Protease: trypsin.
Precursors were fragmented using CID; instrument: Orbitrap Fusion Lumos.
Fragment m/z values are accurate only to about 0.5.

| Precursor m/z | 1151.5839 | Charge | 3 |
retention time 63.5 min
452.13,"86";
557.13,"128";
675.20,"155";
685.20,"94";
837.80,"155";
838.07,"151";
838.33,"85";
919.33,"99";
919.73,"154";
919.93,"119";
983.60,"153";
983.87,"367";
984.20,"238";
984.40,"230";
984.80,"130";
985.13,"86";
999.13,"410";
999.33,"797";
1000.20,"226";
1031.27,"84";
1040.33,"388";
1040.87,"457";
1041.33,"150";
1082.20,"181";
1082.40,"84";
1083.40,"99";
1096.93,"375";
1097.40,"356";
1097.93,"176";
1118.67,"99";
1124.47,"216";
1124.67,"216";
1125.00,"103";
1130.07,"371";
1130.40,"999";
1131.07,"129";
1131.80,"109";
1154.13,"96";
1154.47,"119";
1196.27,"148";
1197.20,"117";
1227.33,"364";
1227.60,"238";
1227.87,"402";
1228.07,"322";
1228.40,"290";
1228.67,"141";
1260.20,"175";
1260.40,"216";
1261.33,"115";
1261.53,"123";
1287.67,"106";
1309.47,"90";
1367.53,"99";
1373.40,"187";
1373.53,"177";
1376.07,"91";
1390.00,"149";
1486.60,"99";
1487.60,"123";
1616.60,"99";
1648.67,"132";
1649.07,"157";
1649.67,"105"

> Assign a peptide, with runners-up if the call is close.
(tmtpro)-FNK(tmtpro)DQQSAFYEILNM(ox)PNLNEEQR
ID confidence: confident, 99%
Also possible: -

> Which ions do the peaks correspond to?
999.33 = y(8)+, 1040.87 = b(12)++, 1096.93 = b(13)++, 983.87 = b(11)++, 1227.33 = b(15)++, 1228.07 = y(20)++, 1000.20 = y(8)+ iso1, 1260.40 = y(10)+, 1373.40 = y(11)+, 675.20 = y(5)+, 837.80 = b(9)++, 1390.00 = b(18)++, 557.13 = b(4)++, 1154.47 = b(14)++, 1261.33 = y(10)+ iso1, 919.33 = b(10)++, 1486.60 = y(12)+, 685.20 = b(6)++, 452.13 = b(1)+

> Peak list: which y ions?
y5, y8, y10, y11, y12 and y20.

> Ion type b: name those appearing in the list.
b1, b4, b6, b9, b10, b11, b12, b13, b14, b15 and b18.